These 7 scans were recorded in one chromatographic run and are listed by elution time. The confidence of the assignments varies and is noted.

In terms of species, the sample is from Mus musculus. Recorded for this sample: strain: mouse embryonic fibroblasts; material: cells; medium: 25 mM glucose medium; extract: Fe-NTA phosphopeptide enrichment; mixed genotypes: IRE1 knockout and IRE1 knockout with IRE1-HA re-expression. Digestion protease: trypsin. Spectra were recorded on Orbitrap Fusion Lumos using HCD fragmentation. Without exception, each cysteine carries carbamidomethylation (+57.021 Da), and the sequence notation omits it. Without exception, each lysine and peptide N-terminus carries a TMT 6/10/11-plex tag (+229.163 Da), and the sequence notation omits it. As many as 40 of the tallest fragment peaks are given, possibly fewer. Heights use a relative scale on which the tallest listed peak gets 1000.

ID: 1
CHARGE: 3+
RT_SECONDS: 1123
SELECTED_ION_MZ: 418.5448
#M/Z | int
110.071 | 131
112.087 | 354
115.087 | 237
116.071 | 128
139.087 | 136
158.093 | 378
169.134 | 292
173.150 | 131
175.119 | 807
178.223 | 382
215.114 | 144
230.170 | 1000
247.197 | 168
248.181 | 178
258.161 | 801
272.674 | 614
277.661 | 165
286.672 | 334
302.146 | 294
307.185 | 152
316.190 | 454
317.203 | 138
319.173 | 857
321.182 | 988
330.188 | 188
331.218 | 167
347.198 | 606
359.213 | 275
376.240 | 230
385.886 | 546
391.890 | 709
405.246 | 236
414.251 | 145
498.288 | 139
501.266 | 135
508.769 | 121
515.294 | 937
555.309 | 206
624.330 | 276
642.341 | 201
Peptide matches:
* ERGS[+79.9663]PVSGR: 99%
Modified residues: phosphorylation on S4; Formula: C45[13C]4H86N16[15N]O19P; Matched intensity: 57%
Matched peaks:
175.119 y1 +R
319.173 y3 +SG
515.294 y5 +PV
359.213 b1 +E
258.161 b2^2+ +R
286.672 b3^2+ +G
158.093 y1-NH3
215.114 y2-NH3
302.146 y3-NH3
498.288 b2-NH3
555.309 b3-NH3
321.182 b4-H3PO4^2+
331.218 a1
385.886 parent-H3PO4^3+
112.087 R-NH3 immonium
230.170 tag ion

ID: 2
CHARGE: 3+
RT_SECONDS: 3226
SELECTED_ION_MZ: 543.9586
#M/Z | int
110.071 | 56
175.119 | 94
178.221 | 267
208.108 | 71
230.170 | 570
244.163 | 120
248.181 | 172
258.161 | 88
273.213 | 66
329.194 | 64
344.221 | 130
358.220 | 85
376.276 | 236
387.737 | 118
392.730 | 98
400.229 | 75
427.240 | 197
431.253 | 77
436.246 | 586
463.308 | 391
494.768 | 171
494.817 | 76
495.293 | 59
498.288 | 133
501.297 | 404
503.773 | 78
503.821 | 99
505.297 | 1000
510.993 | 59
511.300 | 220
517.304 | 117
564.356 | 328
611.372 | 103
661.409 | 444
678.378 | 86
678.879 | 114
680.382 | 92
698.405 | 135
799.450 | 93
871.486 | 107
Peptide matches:
* REISS[+79.9663]SPTSK: 55%
* REISSS[+79.9663]PTSK: 40%
The doubt is over which residue is modified.
Matched peaks, assuming the first:
376.276 y1 +K
463.308 y2 +S
564.356 y3 +T
661.409 y4 +P
258.161 b2^2+ +RE
358.220 b4^2+ +IS
498.288 b2-NH3
611.372 b3-NH3
698.405 b4-NH3
392.730 b5-H3PO4^2+
871.486 b6-H3PO4
436.246 b6-H3PO4^2+
511.300 parent-H3PO4^3+
230.170 tag ion

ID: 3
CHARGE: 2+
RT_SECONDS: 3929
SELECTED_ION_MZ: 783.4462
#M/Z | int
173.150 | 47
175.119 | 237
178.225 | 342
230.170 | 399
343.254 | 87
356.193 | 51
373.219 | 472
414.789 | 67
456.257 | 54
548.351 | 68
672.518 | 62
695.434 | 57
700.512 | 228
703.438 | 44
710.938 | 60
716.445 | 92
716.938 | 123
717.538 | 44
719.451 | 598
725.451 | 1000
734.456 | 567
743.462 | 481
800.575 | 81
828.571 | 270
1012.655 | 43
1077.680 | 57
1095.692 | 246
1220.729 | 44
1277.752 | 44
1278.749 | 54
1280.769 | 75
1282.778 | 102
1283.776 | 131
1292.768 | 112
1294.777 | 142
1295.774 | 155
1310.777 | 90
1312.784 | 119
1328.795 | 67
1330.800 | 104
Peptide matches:
* LKQPST[+79.9663]PTR: 99%
Modified residues: phosphorylation on T6; Formula: C60[13C]8H119N16[15N]2O21P; Matched intensity: 40%
Matched peaks:
175.119 y1 +R
373.219 y3 +PT
343.254 b1 +L
700.512 b2 +K
828.571 b3 +Q
1012.655 b5 +PS
356.193 y3-NH3
456.257 y4-H3PO4
1095.692 b6-H3PO4
548.351 b6-H3PO4^2+
672.518 a2
800.575 a3
734.456 parent-H3PO4^2+
230.170 tag ion

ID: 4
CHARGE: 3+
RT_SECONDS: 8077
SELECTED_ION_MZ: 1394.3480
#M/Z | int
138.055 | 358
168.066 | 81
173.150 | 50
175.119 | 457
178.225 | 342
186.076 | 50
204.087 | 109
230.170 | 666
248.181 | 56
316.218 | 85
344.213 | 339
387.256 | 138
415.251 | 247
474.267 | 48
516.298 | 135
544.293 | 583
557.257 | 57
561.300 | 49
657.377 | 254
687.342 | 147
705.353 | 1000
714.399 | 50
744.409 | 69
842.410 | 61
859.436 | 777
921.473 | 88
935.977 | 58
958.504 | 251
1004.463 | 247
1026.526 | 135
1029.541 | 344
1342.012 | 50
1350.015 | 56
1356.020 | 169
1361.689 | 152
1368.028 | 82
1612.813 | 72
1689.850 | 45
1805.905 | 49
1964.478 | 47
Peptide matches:
* NAEISDVAPVEETRELS[+79.9663]PEQSTAGKPSDGSSALDR: 75%
* NAEISDVAPVEET[+79.9663]RELSPEQSTAGKPSDGSSALDR: 10%
The doubt is over which residue is modified.
Matched peaks, assuming the first:
175.119 y1 +R
474.267 y4 +ALD
561.300 y5 +S
705.353 y7 +GS
1004.463 y10 +PSD
1805.905 y16
344.213 b1 +N
415.251 b2 +A
544.293 b3 +E
657.377 b4 +I
744.409 b5 +S
859.436 b6 +D
958.504 b7 +V
1029.541 b8 +A
687.342 y7-H2O
1612.813 y29-H3PO4^2+
842.410 b6-NH3
1026.526 b17-H3PO4^2+
1689.850 b28-H3PO4^2+
316.218 a1
387.256 a2
516.298 a3
1361.689 parent-H3PO4^3+
230.170 tag ion

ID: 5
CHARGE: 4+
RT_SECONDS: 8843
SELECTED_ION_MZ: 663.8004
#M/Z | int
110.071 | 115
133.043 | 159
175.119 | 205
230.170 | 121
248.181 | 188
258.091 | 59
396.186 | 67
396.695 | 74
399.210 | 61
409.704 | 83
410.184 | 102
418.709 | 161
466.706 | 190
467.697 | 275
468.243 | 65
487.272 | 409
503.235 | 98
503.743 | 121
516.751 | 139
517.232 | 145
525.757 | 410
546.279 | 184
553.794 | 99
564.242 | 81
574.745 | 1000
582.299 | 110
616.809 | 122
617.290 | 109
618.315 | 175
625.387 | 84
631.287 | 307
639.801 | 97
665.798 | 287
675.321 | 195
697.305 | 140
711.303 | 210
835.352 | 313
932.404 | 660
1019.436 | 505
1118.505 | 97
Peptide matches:
* STS[+79.9663]PHDVDLCLVSPCEFSHR: 50%
* S[+79.9663]TSPHDVDLCLVSPCEFSHR: 35%
* ST[+79.9663]SPHDVDLCLVSPCEFSHR: 15%
The doubt is over which residue is modified.
Matched peaks, assuming the first:
175.119 y1 +R
399.210 y3 +SH
546.279 y4 +F
675.321 y5 +E
835.352 y6 +C
932.404 y7 +P
466.706 y7^2+
1019.436 y8 +S
1118.505 y9 +V
410.184 b5^2+
467.697 b6^2+ +D
517.232 b7^2+ +V
574.745 b8^2+ +D
631.287 b9^2+ +L
711.303 b10^2+ +C
487.272 b3-H3PO4
418.709 b6-H3PO4^2+
468.243 b7-H3PO4^2+
525.757 b8-H3PO4^2+
582.299 b9-H3PO4^2+
258.091 int(PC)
564.242 int(PHDVD)
110.071 H immonium
133.043 C(cam) immonium
230.170 tag ion

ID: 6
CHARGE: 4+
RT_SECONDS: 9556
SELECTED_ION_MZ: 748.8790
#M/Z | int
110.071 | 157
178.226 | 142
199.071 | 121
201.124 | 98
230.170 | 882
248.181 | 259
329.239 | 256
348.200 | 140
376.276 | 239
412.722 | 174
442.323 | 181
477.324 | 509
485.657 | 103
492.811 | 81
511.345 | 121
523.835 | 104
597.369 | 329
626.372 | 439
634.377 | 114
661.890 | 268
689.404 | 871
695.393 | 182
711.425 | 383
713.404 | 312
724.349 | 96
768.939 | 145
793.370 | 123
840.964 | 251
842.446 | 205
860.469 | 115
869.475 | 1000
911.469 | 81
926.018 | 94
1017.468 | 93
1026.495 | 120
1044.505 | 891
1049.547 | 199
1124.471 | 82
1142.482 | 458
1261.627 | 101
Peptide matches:
* VIS[+79.9663]DSESDIGGSDVEFKPDTK: 99%
Modified residues: phosphorylation on S3; Formula: C118[13C]12H210N26[15N]3O48P; Matched intensity: 81%
Matched peaks:
376.276 y1 +K
477.324 y2 +T
689.404 y4 +PD
523.835 y5^2+ +K
597.369 y6^2+ +F
661.890 y7^2+ +E
711.425 y8^2+ +V
768.939 y9^2+ +D
840.964 y11^2+ +GS
869.475 y12^2+ +G
926.018 y13^2+ +I
329.239 b1 +V
442.323 b2 +I
724.349 b4 +S[+79.9663]D
1142.482 b8
860.469 y12-H2O^2+
511.345 b3-H3PO4
626.372 b4-H3PO4
713.404 b5-H3PO4
793.370 b5-H2O
842.446 b6-H3PO4
1044.505 b8-H3PO4
1124.471 b8-H2O
634.377 int(EFK)
230.170 tag ion

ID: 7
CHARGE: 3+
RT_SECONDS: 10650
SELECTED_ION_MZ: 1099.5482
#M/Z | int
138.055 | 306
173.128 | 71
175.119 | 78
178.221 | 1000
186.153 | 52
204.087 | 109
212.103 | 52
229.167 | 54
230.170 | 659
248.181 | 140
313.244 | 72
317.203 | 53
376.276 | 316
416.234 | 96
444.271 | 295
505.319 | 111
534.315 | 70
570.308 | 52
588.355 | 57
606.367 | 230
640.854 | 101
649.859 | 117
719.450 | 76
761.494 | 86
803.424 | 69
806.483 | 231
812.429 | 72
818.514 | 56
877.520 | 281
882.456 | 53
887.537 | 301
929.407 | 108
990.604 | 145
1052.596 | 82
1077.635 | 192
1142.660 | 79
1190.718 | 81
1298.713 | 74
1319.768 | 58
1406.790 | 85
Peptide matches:
* SSKGS[+79.9663]PTGSS[+79.9663]PNNASELSLASLTEK: 75%
* SSKGS[+79.9663]PTGS[+79.9663]SPNNASELSLASLTEK: 20%
The doubt is over which residue is modified.
Matched peaks, assuming the first:
376.276 y1 +K
505.319 y2 +E
606.367 y3 +T
719.450 y4 +L
806.483 y5 +S
877.520 y6 +A
990.604 y7 +L
1077.635 y8 +S
1190.718 y9 +L
1319.768 y10 +E
1406.790 y11 +S
317.203 b1 +S
761.494 b3 +SK
818.514 b4 +G
588.355 y3-H2O
887.537 b5-H3PO4
444.271 b5-H3PO4^2+
1142.660 b8-H3PO4
212.103 int(PN)
230.170 tag ion